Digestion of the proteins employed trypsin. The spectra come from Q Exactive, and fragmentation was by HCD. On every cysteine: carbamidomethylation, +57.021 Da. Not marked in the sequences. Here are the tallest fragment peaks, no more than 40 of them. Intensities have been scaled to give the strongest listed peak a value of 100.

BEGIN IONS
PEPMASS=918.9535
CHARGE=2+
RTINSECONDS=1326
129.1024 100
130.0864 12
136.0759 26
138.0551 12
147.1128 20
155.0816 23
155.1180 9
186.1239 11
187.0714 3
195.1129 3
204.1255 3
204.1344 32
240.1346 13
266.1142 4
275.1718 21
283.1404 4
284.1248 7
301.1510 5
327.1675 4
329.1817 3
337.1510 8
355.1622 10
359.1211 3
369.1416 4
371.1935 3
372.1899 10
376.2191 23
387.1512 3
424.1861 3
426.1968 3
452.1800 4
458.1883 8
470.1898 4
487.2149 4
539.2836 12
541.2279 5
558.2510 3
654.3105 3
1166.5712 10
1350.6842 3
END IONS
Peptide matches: {"(carb)-KEADAIAVDGGEVYTAGK": "90%"}
Mods: carbamylation on the N-terminus
Precursor error: +1.3 ppm
Share of listed intensity explained: 77%
Backbone bonds with an ion: 10 of 17
Order not shown by the fragments: K1-E2, A7-V13
Labelled peaks: 147.11 = y1, 204.13 = y2, 275.17 = y3, 376.22 = y4, 539.28 = y5, 1166.57 = y12, 1350.68 = y14, 301.15 = b2, 372.19 = b3, 487.21 = b4, 558.25 = b5, 129.10 = y1-H2O, 130.09 = y1-NH3, 186.12 = y2-H2O, 283.14 = b2-H2O, 284.12 = b2-NH3, 355.16 = b3-NH3, 470.19 = b4-NH3, 541.23 = b5-NH3, 654.31 = b6-NH3, 187.07 = int. AD, 359.12 = int. DGGE, 371.19 = int. ADAI, 387.15 = int. EADA, 136.08 = imm. Y